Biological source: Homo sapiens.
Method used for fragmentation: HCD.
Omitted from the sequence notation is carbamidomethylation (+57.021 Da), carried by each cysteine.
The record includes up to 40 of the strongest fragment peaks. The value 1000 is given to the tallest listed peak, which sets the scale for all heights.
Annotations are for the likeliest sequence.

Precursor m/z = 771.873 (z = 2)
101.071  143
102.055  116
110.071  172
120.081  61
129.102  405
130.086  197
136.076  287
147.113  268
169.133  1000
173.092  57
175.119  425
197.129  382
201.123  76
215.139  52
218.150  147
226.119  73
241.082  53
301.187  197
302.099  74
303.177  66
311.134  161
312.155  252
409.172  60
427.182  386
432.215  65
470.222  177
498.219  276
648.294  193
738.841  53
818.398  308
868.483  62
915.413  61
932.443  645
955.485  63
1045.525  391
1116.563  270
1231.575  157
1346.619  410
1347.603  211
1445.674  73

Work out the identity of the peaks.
[(175.119, "y1"), (303.177, "y2"), (432.215, "y3"), (648.294, "y5"), (818.398, "y7"), (932.443, "y8"), (1045.525, "y9"), (1116.563, "y10"), (1346.619, "y12"), (1445.674, "y13"), (197.129, "b2"), (312.155, "b3"), (427.182, "b4"), (498.219, "b5"), (915.413, "y8-NH3"), (409.172, "b4-H2O"), (169.133, "a2"), (470.222, "a5"), (201.123, "internal LS"), (302.099, "internal DDA"), (101.071, "immonium Q"), (102.055, "immonium E")]

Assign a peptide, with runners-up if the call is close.
PVDDAINGLSEEQR
Est. probability: 99%